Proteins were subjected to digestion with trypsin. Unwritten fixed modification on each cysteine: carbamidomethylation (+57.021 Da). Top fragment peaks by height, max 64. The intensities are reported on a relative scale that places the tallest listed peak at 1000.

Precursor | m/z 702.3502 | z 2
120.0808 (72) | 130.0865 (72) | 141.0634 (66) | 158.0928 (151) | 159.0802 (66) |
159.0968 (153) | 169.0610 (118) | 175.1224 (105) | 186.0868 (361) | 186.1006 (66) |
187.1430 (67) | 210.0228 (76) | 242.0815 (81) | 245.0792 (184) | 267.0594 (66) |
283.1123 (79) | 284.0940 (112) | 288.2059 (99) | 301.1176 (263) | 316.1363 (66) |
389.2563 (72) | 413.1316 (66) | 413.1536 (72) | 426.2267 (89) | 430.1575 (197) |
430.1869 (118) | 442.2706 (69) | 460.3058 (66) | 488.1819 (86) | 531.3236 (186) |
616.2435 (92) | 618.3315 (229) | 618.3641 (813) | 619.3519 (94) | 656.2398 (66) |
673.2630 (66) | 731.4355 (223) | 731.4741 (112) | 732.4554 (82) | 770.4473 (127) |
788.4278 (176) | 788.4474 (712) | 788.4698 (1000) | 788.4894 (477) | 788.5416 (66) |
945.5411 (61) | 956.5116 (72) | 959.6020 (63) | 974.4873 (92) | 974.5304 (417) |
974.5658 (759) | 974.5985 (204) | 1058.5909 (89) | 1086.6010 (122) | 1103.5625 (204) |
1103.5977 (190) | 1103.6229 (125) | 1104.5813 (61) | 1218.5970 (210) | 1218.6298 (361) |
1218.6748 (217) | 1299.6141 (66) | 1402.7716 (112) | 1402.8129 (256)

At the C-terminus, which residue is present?
Arginine, R.

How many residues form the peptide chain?
A total of 13 residues.

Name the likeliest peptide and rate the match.
NADEWGISAATLR [firm]

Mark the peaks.
y8 at 788.4698, y6 at 618.3641, y9 at 974.5304, b2 at 186.0868, b3 at 301.1176, y7 at 731.4355, y11 at 1218.5970, b4 at 430.1575, y10 at 1103.5977, y5 at 531.3236, int DE at 245.0792, a2 at 158.0928, y8-H2O at 770.4473, b2-NH3 at 169.0610, b3-NH3 at 284.0940, y1 at 175.1224, y2 at 288.2059, b5 at 616.2435, int DEWG at 488.1819, y3 at 389.2563, y4-H2O at 442.2706, b4-NH3 at 413.1316, b6-NH3 at 656.2398, b6 at 673.2630